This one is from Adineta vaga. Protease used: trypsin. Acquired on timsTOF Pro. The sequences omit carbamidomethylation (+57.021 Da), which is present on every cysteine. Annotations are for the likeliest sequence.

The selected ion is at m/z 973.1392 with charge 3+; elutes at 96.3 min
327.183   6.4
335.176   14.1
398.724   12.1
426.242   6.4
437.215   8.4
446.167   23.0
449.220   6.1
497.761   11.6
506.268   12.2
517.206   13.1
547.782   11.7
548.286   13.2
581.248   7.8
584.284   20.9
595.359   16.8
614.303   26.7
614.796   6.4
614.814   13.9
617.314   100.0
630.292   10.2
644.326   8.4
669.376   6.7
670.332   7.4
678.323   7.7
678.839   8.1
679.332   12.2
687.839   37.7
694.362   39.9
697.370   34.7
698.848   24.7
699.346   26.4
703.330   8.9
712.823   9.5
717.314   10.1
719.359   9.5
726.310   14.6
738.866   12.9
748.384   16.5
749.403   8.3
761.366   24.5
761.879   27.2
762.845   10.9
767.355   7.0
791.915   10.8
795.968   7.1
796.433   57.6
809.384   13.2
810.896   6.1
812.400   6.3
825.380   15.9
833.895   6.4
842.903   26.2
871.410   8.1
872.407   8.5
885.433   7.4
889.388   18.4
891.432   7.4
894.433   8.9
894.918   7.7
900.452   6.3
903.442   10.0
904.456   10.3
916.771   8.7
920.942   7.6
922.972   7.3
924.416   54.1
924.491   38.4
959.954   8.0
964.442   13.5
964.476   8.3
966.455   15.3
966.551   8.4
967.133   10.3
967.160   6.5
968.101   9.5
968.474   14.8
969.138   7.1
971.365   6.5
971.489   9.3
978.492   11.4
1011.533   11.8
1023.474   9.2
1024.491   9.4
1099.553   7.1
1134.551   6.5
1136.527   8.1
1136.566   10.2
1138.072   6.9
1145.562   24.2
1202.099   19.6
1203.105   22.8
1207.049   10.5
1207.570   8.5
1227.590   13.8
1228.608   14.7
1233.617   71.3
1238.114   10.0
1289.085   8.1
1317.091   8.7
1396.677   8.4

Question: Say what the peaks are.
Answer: 617.31 [y11^2] | 1233.62 [y11] | 796.43 [b7] | 924.42 [y8] | 694.36 [y6] | 924.49 [b8] | 687.84 [b12^2] | 697.37 [b6] | 614.30 [b11^2] | 699.35 [y12^2 M+1] | 842.90 [b14^2] | 698.85 [y12^2] | 761.37 [b13^2] | 584.28 [b5] | 335.18 [y3] | 1227.59 [b11] | 548.29 [b10-NH3^2] | 809.38 [y7] | 506.27 [b9^2] | 679.33 [b12-NH3^2] | 398.72 [b7^2] | 1011.53 [b9] | 547.78 [b10-H2O^2] | 497.76 [b9-NH3^2] | 967.13 [precursor-H2O^3] | 1136.57 [y10] | 903.44 [y15^2] | 1023.47 [y9] | 894.43 [y15-H2O^2] | 1396.68 [y12] | 437.22 [b4] | 678.84 [b12-H2O^2] | 894.92 [y15-NH3^2] | 891.43 [b15^2] | 669.38 [a6] | 833.90 [b14-H2O^2]

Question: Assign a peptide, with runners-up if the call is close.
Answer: HGELFLVQSTDFFYPLVDDPYVMGK (0.99)

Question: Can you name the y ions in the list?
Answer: y3, y6, y7, y8, y9, y10, y11, y12 and y15.

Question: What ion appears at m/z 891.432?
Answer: m/z 891.432 is b15^2: the first 15 residues (HGELFLVQSTDFFYP), charge 2+.